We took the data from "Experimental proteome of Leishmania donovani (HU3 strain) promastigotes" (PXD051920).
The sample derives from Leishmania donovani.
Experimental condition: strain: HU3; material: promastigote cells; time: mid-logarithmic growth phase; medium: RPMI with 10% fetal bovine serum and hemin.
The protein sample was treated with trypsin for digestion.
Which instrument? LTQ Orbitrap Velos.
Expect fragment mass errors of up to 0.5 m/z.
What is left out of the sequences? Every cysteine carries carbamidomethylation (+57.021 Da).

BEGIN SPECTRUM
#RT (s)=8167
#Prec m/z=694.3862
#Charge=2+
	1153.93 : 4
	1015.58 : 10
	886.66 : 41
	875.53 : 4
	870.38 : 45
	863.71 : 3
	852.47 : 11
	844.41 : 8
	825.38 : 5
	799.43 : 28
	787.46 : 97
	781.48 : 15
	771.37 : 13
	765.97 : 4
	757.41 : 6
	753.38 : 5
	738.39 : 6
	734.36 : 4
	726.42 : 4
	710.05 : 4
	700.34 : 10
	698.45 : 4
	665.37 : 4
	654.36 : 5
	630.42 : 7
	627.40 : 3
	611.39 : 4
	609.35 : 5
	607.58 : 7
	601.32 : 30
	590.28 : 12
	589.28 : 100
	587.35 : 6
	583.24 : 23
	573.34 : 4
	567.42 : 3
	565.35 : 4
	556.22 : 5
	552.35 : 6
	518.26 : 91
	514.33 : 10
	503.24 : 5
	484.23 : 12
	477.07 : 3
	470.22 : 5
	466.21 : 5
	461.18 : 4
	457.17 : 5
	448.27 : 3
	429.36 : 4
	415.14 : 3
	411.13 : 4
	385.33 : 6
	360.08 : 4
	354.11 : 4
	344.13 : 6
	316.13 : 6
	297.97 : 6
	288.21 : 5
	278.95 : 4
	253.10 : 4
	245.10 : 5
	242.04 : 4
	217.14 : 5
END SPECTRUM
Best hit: LGDSEVVVAPFVR [0.99]
Mods: none; Formula: C63H102N16O19; Calculated mass: 1386.7507 Da; Mass error: +5.1 ppm; Share of listed intensity explained: 70%; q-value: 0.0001; Measured neutral mass: 1386.758 Da
Peak labels: 484.23 = b5-H2O+; 518.26 = y4+; 583.24 = b6-H2O+; 589.28 = y5+; 590.28 = y5+ isotope; 601.32 = b6+; 609.35 = y11++; 700.34 = b7+; 771.37 = a8+; 781.48 = b8-H2O+; 787.46 = y7+; 799.43 = b8+; 852.47 = b9-H2O+; 870.38 = b9+; 886.66 = y8+; 1015.58 = y9+